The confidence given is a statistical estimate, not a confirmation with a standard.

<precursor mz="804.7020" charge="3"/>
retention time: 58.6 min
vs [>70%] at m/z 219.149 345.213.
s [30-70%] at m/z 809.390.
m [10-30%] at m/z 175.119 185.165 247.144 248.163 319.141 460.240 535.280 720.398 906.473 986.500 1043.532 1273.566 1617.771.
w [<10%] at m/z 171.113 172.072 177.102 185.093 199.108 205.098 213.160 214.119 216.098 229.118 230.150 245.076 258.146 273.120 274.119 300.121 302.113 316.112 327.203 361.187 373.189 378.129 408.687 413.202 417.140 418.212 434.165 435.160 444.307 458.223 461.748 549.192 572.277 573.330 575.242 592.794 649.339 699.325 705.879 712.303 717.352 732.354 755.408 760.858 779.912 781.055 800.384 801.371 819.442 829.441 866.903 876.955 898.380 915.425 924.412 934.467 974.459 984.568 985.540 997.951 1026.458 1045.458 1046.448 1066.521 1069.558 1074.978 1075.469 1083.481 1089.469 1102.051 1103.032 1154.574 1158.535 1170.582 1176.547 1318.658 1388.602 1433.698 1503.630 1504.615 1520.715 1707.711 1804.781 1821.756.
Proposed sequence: FVNGFDDPSDFQHWFLDPTK
Estimated confidence: almost certain, 99%
Mods: none
Mass error: -0.7 ppm
Intensity explained: 62%
Protein: Oxygenase subunit protein (FRAAL1810, Q0RPR9)
Position in protein: 381-400
Measured neutral mass: 2411.084 Da
Identified fragments: internal-PT-CO at 171.113, internal-NG at 172.072, internal-GF-CO at 177.102, internal-PS at 185.093, internal-PT at 199.108, internal-GF at 205.098, internal-VN at 214.119, a2 at 219.149, internal-LD at 229.118, y2-H2O at 230.150, b2 at 247.144, y2 at 248.163, internal-DPS at 300.121, internal-NGF at 319.141, y3-H2O at 327.203, y3 at 345.213, b3 at 361.187, internal-FDD at 378.129, b4 at 418.212, internal-NGFD at 434.165, y4 at 460.240, y5 at 573.330, internal-PSDFQH at 712.303, y11^2 at 717.352, y6 at 720.398, y12^2 at 760.858, y13-H2O^2 at 800.384, y13^2 at 809.390, y14^2 at 866.903, y7 at 906.473, y15^2 at 924.412, y16^2 at 997.951, y17^2 at 1026.458, y8 at 1043.532, y18-NH3^2 at 1074.978, y18^2 at 1083.481, y9-NH3 at 1154.574, y10 at 1318.658, y11 at 1433.698, y12 at 1520.715, y13 at 1617.771, b15-H2O at 1821.756

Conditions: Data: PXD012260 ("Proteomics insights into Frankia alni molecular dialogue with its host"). Sample: Frankia alni ACN14a. Experimental condition: strain: ACN14a. Enzymatic digestion was performed using trypsin. The mass spectrometer was Q Exactive.